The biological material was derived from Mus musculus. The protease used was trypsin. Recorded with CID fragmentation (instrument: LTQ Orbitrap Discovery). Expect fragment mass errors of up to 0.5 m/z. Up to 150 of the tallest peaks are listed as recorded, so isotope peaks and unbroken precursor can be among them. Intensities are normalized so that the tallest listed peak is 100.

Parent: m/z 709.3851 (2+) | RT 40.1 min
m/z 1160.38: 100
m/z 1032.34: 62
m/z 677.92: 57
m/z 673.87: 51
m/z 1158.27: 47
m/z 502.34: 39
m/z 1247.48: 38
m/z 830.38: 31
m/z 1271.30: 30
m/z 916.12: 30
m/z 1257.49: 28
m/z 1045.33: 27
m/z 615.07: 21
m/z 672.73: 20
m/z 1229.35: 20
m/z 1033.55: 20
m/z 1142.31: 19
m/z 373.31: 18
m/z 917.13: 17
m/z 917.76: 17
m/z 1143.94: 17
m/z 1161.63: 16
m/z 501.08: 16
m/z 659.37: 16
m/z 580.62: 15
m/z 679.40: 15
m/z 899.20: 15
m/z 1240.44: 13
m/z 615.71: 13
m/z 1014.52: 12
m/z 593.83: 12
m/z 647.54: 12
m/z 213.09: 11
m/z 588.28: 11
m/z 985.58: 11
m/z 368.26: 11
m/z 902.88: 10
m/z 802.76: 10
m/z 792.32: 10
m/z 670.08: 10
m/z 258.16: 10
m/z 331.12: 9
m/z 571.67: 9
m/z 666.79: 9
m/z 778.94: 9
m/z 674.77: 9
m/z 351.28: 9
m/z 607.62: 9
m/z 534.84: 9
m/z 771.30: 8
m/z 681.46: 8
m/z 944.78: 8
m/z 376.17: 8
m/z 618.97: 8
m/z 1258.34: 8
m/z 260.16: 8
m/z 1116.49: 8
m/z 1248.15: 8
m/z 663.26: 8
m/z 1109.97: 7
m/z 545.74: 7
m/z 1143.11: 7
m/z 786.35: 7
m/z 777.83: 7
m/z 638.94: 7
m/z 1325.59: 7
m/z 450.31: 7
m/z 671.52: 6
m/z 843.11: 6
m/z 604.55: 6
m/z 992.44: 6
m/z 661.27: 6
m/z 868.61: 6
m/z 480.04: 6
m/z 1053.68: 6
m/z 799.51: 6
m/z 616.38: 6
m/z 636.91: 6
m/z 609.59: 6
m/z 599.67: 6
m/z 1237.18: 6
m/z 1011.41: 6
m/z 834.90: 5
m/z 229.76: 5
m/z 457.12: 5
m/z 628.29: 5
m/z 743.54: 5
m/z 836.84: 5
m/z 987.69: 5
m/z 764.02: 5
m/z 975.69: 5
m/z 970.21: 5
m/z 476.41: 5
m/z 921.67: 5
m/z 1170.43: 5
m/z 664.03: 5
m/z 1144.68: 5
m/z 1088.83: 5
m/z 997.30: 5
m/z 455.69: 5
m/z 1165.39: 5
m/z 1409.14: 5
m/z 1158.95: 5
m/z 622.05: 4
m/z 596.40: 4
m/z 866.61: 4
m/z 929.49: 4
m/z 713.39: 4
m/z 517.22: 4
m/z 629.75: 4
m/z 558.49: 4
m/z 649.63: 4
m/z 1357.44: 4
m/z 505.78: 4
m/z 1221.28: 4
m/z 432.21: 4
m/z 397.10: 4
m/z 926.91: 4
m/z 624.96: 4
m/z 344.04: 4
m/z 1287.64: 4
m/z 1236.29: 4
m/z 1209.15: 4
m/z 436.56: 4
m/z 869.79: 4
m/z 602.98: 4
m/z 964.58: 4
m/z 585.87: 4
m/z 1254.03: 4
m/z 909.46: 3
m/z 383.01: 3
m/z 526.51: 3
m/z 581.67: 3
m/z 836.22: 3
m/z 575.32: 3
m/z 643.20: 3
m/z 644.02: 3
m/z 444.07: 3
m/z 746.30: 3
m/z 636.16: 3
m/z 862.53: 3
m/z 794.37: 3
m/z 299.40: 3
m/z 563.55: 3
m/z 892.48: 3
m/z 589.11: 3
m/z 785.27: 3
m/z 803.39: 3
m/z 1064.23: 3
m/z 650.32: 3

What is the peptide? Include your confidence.
[Carbamidomethyl]-LSQDSSQIELLK, 85%; alternatively none of these, 15%

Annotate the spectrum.
y2 = 260.16; y3 = 373.31; y4 = 502.34; y5 = 615.07; y7 = 830.38; y9 = 1032.34; y10 = 1160.38; y10++ = 580.62; y11 = 1247.48; b2 = 258.16; b4 = 501.08; b5 = 588.28; b8 = 916.12; b9 = 1045.33; b10 = 1158.27; b11 = 1271.30; b8-NH3 or y8-H2O = 899.20; b5 M+1 = 589.11; b8 M+1 = 917.13

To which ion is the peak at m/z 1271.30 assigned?
m/z 1271.30: b11, the first 11 residues (LSQDSSQIELL), charge 1+.